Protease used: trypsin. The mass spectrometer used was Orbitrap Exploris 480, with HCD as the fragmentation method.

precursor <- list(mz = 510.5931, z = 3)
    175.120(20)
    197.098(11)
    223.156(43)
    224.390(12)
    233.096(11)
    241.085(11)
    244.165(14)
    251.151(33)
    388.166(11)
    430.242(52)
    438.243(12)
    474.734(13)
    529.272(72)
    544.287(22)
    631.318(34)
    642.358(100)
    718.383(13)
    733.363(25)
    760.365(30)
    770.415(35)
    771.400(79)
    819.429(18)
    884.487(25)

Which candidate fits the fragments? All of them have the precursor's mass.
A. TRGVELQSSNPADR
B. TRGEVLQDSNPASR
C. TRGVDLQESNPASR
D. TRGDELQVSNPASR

The peptide is TRGVDLQESNPASR (C). b and y ions matched to peaks: 1 for A, 4 for B, 8 for C and 4 for D.

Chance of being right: 0.99
Fragment matches:
mz,ion
175.120,y1
430.242,y4
529.272,b5
544.287,y5
631.318,y6
642.358,b6
760.365,y7
770.415,b7